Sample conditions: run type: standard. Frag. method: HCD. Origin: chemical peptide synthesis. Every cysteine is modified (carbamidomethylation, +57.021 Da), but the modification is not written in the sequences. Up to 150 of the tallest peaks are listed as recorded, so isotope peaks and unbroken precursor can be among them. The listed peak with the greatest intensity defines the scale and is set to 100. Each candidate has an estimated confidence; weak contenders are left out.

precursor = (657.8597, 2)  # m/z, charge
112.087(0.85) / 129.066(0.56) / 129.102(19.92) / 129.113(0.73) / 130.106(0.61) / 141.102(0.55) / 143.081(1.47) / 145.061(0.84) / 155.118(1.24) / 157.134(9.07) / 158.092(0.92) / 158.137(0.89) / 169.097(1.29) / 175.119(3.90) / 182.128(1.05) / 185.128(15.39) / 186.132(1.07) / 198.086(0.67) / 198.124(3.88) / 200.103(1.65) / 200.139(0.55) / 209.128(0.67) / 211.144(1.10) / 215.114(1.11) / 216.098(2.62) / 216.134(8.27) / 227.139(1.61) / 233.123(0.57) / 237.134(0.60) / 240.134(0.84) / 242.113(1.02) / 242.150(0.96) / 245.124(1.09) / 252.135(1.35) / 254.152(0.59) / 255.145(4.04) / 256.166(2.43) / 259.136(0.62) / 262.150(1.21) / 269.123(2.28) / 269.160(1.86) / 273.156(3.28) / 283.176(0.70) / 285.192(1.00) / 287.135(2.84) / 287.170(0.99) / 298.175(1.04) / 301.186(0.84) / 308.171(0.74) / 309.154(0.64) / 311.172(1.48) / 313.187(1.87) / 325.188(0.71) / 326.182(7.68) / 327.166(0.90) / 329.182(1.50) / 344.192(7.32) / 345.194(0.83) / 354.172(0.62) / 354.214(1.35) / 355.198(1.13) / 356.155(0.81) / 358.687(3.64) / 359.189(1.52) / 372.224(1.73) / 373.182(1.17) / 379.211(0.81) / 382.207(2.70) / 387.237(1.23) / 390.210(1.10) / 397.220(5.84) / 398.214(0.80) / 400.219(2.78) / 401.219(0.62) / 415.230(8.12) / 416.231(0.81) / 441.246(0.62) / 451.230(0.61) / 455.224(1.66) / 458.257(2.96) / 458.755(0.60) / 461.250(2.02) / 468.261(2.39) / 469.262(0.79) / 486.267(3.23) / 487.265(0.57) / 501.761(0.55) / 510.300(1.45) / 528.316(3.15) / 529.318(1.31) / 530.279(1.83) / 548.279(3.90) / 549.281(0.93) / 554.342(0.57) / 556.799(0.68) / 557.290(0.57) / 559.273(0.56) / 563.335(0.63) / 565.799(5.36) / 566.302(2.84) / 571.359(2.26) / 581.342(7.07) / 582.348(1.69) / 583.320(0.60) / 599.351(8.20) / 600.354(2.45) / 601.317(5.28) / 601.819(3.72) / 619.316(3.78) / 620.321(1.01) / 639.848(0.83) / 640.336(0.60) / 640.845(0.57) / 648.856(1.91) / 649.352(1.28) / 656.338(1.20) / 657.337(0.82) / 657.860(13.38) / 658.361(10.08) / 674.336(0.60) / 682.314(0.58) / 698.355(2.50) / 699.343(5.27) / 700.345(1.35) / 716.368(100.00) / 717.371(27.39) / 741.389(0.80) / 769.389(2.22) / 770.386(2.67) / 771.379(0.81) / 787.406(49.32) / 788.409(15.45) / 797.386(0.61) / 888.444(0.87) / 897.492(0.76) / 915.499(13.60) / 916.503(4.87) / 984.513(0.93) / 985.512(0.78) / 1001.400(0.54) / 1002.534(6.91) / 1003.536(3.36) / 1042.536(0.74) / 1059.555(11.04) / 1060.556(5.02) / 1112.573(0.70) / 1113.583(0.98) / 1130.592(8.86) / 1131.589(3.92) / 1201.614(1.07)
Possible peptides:
* LAAGSKAPASAQSR: very strong
Mods: none
Monoisotopic mass: 1313.7052 Da
Explained intensity: 83%
Bonds covered: 13 of 13
Neutral mass: 1313.705 Da
Order taken from the database: none
Fragment ions:
175.119 y1 +R
262.150 y2 +S
390.210 y3 +Q
461.250 y4 +A
548.279 y5 +S
619.316 y6 +A
716.368 y7 +P
358.687 y7++
787.406 y8 +A
915.499 y9 +K
458.257 y9++
1002.534 y10 +S
1059.555 y11 +G
530.279 y11++
1130.592 y12 +A
565.799 y12++
601.317 y13++ +A
185.128 b2 +LA
256.166 b3 +A
313.187 b4 +G
400.219 b5 +S
528.316 b6 +K
599.351 b7 +A
158.092 y1-NH3
245.124 y2-NH3
373.182 y3-NH3
698.355 y7-H2O
699.343 y7-NH3
769.389 y8-H2O
770.386 y8-NH3
897.492 y9-H2O
984.513 y10-H2O
1042.536 y11-NH3
1112.573 y12-H2O
556.799 y12-H2O++
557.290 y12-NH3++
382.207 b5-H2O
510.300 b6-H2O
581.342 b7-H2O
157.134 a2
285.192 a4
372.224 a5
571.359 a7
648.856 precursor-H2O++
657.860 precursor++
129.066 internal-AG
141.102 internal-AP-CO
143.081 internal-AA
145.061 internal-GS
169.097 internal-AP
198.086 internal-QS-H2O
198.124 internal-SK-H2O
200.103 internal-AQ
200.139 internal-KA
216.098 internal-QS
216.134 internal-SK
240.134 internal-APA
255.145 internal-GSK-H2O
269.123 internal-SAQ-H2O
269.160 internal-SKA-H2O
273.156 internal-GSK
287.135 internal-SAQ
287.170 internal-SKA
327.166 internal-APAS
344.192 internal-AGSK
455.224 internal-PASAQ
112.087 imm. R-NH3
129.113 imm. R
158.137 a2 isotope
186.132 b2 isotope
345.194 internal-AGSK isotope
359.189 y7++ isotope
401.219 b5 isotope
458.755 y9++ isotope
529.318 b6 isotope
549.281 y5 isotope
566.302 y12++ isotope
582.348 b7-H2O isotope
600.354 b7 isotope
601.819 y13++ isotope
620.321 y6 isotope
649.352 precursor-H2O++ isotope
658.361 precursor++ isotope
700.345 y7-NH3 isotope
717.371 y7 isotope
788.409 y8 isotope
916.503 y9 isotope
985.512 y10-H2O isotope
1003.536 y10 isotope
1060.556 y11 isotope
1131.589 y12 isotope